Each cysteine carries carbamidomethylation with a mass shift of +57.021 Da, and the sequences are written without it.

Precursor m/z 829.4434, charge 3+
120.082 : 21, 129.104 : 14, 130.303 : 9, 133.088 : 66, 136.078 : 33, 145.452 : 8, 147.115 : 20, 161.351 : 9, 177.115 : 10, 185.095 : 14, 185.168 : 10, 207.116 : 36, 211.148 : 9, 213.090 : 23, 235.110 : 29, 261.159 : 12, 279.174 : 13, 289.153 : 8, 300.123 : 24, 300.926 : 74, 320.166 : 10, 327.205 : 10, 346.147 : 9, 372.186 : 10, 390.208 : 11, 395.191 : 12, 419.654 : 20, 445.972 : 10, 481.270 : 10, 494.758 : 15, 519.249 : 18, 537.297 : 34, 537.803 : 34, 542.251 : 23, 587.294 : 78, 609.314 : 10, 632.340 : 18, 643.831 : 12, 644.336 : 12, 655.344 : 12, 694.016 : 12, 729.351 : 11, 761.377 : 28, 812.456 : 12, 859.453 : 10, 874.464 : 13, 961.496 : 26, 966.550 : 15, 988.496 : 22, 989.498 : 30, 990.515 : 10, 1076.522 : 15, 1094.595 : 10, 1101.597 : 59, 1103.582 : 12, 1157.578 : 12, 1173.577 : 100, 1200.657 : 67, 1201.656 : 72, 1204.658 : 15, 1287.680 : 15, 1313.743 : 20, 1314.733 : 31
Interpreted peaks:
147.115	y1
261.159	y2
390.208	y3
519.249	y4
632.340	y5
761.377	y6
874.464	y7
961.496	y8
1076.522	y9
1173.577	y10
587.294	y10²⁺
643.831	y11²⁺
235.110	b2
609.314	b5
859.453	b7
988.496	b8
494.758	b8²⁺
1101.597	b9
1200.657	b10
1313.743	b11
129.104	y1-H2O
207.116	a2
300.123	PDS internal
542.251	PDSLE internal
120.082	imm(F)
644.336	y11²⁺+i
1201.656	b10+i
Likeliest peptide: SFLNFIHEIVIPDSLEIEENK (prob. 99%)
Mods: none
Elemental formula: C114H176N26O36
Matched intensity: 55%
Cleavages seen: 16 of 20
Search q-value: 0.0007
Source protein: DNA phosphorothioation-dependent restriction protein DptF (dptF, A0A1D2LKS2)
Observed mass: 2485.308 Da
Residues the ladder does not order: S1-F2, L3-F5, I6-H7

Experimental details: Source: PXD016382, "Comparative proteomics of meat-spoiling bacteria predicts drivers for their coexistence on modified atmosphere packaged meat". Sample details: material: bacterial cells; medium: meat simulation medium; time: exponential growth phase. Digest: trypsin. These are HCD spectra acquired on Q Exactive HF-X.